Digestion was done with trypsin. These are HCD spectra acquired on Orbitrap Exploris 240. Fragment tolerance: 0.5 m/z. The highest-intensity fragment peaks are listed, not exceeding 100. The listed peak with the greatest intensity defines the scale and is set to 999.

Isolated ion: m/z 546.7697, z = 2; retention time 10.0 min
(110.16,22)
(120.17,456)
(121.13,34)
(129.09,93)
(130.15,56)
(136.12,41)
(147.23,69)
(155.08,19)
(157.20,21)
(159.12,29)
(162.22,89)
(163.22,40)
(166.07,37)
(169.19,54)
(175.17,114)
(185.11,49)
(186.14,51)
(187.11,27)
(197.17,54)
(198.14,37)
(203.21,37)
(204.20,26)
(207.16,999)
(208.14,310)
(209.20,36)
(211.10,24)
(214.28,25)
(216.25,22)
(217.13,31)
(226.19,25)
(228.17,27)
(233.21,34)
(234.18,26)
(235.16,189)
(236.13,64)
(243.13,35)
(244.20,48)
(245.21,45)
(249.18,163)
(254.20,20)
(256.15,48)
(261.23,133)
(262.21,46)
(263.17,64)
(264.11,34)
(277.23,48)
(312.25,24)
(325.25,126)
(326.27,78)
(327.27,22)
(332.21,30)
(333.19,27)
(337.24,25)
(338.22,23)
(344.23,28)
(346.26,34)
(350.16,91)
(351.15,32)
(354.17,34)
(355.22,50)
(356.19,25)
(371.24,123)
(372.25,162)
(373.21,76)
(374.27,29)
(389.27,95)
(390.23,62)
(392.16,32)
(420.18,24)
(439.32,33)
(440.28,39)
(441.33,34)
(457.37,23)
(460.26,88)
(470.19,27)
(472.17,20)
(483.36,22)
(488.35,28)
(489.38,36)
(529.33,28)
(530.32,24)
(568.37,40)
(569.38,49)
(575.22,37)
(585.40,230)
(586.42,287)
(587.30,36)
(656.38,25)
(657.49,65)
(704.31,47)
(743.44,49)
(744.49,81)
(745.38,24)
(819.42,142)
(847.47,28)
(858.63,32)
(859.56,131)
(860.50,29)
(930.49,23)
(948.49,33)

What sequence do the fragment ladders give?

From precursor m/z 546.7697 and charge 2+, the neutral mass comes to 1091.525 Da.

The y series goes from the C-terminus, and its starting value is water plus a proton (19.018):
y1 147.23: +128.21 = K/Q
y2 261.23: +114.00 = N
y3 389.27: +128.04 = K/Q
y4 488.35: +99.08 = V
y5 585.40: +97.05 = P
y6 656.38: +70.98 = A
y7 743.44: +87.06 = S
Intact peptide (MH+) less the final y ion: 349.09 = a gap that fits W + Y (order open)

b ions in order from the N-terminus, measured from a proton (1.007):
b ion 235.16: +234.15 = a stretch of undetermined residues
b ion 350.16: +115.00 = D
b ion 704.31: +354.15 = a stretch of undetermined residues
The last b ion falls 370.21 short of MH+ minus water, which corresponds to a stretch of undetermined residues

Result: {234.15}DSAPV(K/Q)N(K/Q), incomplete where a mass is shown.

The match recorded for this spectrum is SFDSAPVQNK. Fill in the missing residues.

- SF: calculated 234.100, observed 234.15
Peptide mass: 1091.525 Da (calculated).

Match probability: 99%
Fragment ions: y1+ +K = 147.23 | y2+ +N = 261.23 | y3+ +Q = 389.27 | y4+ +V = 488.35 | y5+ +P = 585.40 | y6+ +A = 656.38 | y7+ +S = 743.44 | b2+ +SF = 235.16 | b3+ +D = 350.16 | b7+ = 704.31 | y1-H2O+ = 129.09 | y2-NH3+ = 244.20 | y3-H2O+ = 371.24 | y5-NH3+ = 568.37 | b2-H2O+ = 217.13 | b3-H2O+ = 332.21 | a2+ = 207.16 | y3-NH3+ or y7++ = 372.25 | imm. F = 120.17 | b3+ isotope = 351.15